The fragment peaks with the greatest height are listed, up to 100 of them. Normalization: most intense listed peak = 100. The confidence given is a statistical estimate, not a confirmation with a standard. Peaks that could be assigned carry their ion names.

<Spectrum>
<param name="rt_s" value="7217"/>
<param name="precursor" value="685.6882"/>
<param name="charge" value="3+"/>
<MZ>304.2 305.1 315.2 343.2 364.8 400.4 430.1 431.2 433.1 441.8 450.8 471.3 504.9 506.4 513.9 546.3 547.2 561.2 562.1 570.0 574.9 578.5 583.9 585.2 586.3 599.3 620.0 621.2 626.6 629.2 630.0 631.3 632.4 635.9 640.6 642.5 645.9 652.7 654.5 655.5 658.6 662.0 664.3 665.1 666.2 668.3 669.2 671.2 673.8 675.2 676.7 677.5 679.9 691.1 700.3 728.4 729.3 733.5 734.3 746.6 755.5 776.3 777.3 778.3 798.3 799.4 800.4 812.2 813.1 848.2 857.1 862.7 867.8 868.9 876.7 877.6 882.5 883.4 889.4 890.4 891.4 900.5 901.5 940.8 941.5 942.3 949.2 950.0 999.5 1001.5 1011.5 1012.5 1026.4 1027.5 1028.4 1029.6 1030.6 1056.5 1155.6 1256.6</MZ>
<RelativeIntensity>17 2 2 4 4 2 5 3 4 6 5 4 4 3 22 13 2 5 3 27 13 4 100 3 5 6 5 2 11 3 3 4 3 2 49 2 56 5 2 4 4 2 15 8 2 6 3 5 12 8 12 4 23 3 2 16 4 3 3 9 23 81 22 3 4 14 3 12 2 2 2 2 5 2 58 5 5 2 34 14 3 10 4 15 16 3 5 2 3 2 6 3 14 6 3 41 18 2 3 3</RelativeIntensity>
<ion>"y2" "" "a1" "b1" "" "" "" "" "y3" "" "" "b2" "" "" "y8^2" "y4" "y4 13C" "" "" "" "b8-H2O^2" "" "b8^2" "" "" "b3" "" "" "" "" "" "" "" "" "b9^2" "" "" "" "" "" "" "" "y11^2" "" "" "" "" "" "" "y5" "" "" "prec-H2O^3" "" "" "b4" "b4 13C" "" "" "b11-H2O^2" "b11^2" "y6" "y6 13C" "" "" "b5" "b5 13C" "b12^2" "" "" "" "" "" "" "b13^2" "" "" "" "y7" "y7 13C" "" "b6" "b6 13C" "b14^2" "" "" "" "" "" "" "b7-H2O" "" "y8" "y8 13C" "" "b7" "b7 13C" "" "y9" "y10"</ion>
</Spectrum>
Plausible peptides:
1. (+229.16)-LQQEATEHITEIEER (0.99)
Elemental formula: C84[13C]4H144N23[15N]O32; Theoretical neutral mass: 2054.0483 Da; Error: -2.7 ppm; Intensity explained: 68%; Backbone bonds with an ion: 14 of 14; Residues whose order the peaks leave open: none

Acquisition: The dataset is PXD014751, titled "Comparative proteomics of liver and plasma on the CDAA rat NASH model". Material from Rattus norvegicus was analysed. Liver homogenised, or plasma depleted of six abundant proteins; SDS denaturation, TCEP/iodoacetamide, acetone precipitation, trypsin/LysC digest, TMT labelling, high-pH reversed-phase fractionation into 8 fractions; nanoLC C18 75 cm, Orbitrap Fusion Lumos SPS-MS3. Experimental condition: strain: Han Wistar (RjHan:WI); time: 12 weeks on diet; diet: CDAA and CSAA animals mixed in one TMT plex. Digestion of the proteins employed trypsin. The instrument was Orbitrap Fusion Lumos, and the fragmentation method was CID. Fragment tolerance: 0.5 m/z.